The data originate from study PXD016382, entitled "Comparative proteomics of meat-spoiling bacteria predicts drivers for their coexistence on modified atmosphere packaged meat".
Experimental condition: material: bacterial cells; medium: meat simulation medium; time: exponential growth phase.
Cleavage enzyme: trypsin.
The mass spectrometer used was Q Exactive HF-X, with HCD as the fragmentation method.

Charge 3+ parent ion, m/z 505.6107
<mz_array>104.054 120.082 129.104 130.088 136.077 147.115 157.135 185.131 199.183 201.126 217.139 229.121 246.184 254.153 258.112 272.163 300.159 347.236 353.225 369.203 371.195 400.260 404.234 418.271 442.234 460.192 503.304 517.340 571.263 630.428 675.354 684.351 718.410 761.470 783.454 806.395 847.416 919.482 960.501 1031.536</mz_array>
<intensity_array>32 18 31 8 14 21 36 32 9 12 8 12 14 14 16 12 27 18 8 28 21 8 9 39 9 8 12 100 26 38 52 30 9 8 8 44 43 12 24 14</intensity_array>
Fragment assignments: 369.20: y3 +HGR, 571.26: y5 +SD, 684.35: y6 +L, 847.42: y7 +Y, 960.50: y8 +L, 1031.54: y9 +A, 185.13: b2 +IA, 371.20: b4 +AD, 157.14: a2, 258.11: internal AAD, 300.16: internal ADL, 136.08: imm(Y)
Possible identities:
- IAADLALYLSDHGR: 99%
Explained intensity: 35% | Backbone bonds with an ion: 8 of 13 | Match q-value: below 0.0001 | Neutral mass: 1513.810 Da